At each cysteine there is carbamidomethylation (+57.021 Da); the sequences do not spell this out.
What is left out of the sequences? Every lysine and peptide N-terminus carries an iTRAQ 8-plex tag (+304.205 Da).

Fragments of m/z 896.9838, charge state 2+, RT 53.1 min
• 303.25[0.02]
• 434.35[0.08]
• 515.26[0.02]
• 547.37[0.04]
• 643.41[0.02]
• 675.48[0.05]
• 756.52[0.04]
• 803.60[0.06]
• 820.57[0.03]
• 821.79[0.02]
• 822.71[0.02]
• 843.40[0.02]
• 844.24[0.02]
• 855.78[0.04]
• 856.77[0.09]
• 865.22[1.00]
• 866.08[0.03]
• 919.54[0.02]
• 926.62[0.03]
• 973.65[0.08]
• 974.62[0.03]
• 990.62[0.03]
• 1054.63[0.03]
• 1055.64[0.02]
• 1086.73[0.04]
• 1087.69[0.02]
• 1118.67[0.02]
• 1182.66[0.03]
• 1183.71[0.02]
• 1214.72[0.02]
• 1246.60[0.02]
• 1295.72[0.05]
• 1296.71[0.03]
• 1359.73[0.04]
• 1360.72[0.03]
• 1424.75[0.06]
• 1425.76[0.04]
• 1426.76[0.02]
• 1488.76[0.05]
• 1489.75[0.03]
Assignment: ELQQAVLQM(ox)EQR
ID confidence: fairly high, 90%
PTMs: oxidation on M9
Molecular formula: C68[13C]7H129N22[15N]O25S
Error: +4.2 ppm
Bonds covered: 9 of 11
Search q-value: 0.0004
Residues whose order the peaks leave open: M9-E10, Q11-R12
Peak annotations: y2+ 303.25 | b1+ 434.35 | b2+ 547.37 | b3+ 675.48 | b4+ 803.60 | y6+ 820.57 | y7+ 919.54 | b6+ 973.65 | b6+ isotope 974.62 | y8+ 990.62 | b7+ 1086.73 | b7+ isotope 1087.69 | y9+ 1118.67 | b8+ 1214.72 | y10+ 1246.60 | y11+ 1359.73 | y11+ isotope 1360.72

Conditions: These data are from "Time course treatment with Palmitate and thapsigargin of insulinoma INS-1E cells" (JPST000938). Sample from Rattus rattus. Sample details: material: INS-1E insulinoma cells; strain: INS-1E. Peptides were produced with trypsin as the protease. Fragment spectra were generated by CID and measured on LTQ Orbitrap Velos. Low-resolution MS/MS; allow 0.5 m/z on fragment masses.